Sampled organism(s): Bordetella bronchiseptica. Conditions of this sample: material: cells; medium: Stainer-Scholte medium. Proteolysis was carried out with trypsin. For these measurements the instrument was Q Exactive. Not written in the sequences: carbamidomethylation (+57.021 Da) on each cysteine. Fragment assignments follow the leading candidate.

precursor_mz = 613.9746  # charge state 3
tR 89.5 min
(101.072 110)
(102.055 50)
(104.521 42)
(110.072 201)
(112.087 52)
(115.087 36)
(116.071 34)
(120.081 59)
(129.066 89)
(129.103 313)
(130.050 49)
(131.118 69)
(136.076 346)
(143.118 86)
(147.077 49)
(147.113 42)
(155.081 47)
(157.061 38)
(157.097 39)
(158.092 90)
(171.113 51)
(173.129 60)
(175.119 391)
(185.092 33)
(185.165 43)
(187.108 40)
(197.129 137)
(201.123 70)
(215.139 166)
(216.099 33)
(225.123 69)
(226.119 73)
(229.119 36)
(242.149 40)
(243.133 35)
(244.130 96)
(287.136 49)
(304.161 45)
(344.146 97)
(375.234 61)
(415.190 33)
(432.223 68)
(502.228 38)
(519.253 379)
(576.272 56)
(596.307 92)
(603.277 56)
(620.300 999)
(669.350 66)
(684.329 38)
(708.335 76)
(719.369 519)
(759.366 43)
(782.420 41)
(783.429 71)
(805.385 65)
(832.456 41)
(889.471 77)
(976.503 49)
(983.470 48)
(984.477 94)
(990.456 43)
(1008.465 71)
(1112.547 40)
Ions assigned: imm. Q at 101.07 | a1+ at 102.06 | imm. R-NH3 at 112.09 | imm. Y at 136.08 | internal GL-CO at 143.12 | y1-NH3+ at 158.09 | internal GL at 171.11 | internal VT-CO at 173.13 | y1+ at 175.12 | internal VT at 201.12 | a2+ at 215.14 | internal SQ at 216.10 | b2-H2O+ at 225.12 | internal ID at 229.12 | b2+ at 243.13 | internal DK at 244.13 | y2-NH3+ at 287.14 | y2+ at 304.16 | y3-NH3+ at 415.19 | y3+ at 432.22 | y4-NH3+ at 502.23 | y4+ at 519.25 | b5-H2O+ at 596.31 | y5-NH3+ at 603.28 | y5+ at 620.30 | y6+ at 719.37 | b6-H2O+ at 759.37 | y7+ at 832.46 | y8+ at 889.47 | y9+ at 976.50 | b9-H2O+ at 990.46 | b9+ at 1008.47
Potential peptides: {"EIDKQYSSGLVTSQER": 0.99}
Formula: C77H126N22O30 | Cleavages seen: 10 of 15 | From protein: DNA-directed RNA polymerase subunit beta' (rpoC, Q7WRD8) | Location: 663-678 | Species: Bordetella bronchiseptica | Precursor neutral mass: 1838.902 Da